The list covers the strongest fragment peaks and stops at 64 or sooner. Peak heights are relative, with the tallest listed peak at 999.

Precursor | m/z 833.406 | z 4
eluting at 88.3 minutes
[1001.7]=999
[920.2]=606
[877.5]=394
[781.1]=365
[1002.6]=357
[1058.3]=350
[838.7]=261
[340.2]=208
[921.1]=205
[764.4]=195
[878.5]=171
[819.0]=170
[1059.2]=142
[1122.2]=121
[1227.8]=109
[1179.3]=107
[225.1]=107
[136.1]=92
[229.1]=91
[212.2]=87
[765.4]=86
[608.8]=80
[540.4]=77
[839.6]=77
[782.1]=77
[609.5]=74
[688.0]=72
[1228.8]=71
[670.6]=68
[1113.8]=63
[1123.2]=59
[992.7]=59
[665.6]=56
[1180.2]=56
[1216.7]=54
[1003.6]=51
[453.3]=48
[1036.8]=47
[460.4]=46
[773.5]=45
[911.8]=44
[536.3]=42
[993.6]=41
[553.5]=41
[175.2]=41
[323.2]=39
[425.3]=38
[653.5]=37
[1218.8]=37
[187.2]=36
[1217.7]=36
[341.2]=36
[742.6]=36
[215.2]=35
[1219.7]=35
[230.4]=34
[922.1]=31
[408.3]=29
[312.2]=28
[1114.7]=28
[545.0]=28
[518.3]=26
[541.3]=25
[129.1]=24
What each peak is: y17^2 1001.7, y16^2 920.2, b8 877.5, y14^2 781.1, y18^2 1058.3, y15^2 838.7, b7 764.4, b8 M+1 878.5, y21^3 819.0, y19^2 1122.2, y21^2 1227.8, y20^2 1179.3, b2 225.1, immonium Y 136.1, b4^2 212.2, b7 M+1 765.4, b11^2 608.8, y12^2 688.0, b12^2 665.6, b11 1216.7, y3 460.4, y6 773.5, b5 536.3, y1 175.2, b11 M+1 1217.7, b10^2 545.0, b5-H2O 518.3
Match: SHPTILDIPNQLYYDGELQACADVVDRER
Est. probability: 0.99
Modified residues: none; Monoisotopic mass: 3329.5987 Da; Share of listed intensity explained: 66%; Bonds covered: 16 of 28; Source protein: Putative helicase MOV-10 (Mov10, P23249); Observed mass: 3329.595 Da

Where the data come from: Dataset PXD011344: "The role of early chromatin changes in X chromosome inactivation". Organism of origin: Mus musculus. Sample conditions: strain: TX1072 female embryonic stem cell line or derived clone; material: embryonic stem cell nuclear extract; extract: anti-FLAG immunoprecipitation, on-bead digest. Enzyme used for proteolysis: trypsin. Acquired on Orbitrap Fusion with HCD. Expect fragment mass errors of up to 0.5 m/z.